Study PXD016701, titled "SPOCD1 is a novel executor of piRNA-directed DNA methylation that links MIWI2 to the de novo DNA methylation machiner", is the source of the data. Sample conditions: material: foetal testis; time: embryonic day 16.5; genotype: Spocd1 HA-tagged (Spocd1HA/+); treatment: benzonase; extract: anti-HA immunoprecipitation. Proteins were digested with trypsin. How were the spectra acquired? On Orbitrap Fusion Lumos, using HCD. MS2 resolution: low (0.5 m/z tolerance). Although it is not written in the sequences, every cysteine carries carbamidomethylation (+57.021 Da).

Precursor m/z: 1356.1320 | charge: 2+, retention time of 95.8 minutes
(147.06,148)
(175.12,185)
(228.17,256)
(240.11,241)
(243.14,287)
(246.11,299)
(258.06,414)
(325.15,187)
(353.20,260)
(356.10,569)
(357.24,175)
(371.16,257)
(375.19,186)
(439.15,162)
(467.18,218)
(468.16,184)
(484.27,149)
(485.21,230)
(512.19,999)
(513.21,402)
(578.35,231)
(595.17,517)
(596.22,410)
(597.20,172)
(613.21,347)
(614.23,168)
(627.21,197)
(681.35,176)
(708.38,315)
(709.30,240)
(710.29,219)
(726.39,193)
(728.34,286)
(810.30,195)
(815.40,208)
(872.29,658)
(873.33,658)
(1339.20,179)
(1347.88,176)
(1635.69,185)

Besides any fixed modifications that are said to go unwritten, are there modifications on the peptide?
No modification to report.

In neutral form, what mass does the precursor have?
2710.249 Da, which is the difference m/z − 1.00728 multiplied by 2.

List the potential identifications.
EQINQLTSYIDASNVYGSTDHEAR
How sure: high, 99%

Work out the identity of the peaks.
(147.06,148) none
(175.12,185) y1
(228.17,256) y2-H2O
(240.11,241) b2-H2O
(243.14,287) none
(246.11,299) y2
(258.06,414) b2
(325.15,187) none
(353.20,260) b3-H2O
(356.10,569) none
(357.24,175) none
(371.16,257) b3
(375.19,186) y3
(439.15,162) none
(467.18,218) b4-H2O
(468.16,184) none
(484.27,149) none
(485.21,230) b4
(512.19,999) y4
(513.21,402) y4 13C
(578.35,231) none
(595.17,517) b5-H2O
(596.22,410) none
(597.20,172) none
(613.21,347) b5
(614.23,168) b5 13C
(627.21,197) y5
(681.35,176) none
(708.38,315) b6-H2O
(709.30,240) none
(710.29,219) none
(726.39,193) b6
(728.34,286) y6
(810.30,195) b7-NH3
(815.40,208) y7
(872.29,658) y8
(873.33,658) none
(1339.20,179) none
(1347.88,176) none
(1635.69,185) none

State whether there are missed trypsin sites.
No.

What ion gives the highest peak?
m/z 512.19 is due to y4, that is, the last 4 residues (HEAR), charge 1+.

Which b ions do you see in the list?
b2, b3, b4, b5 and b6.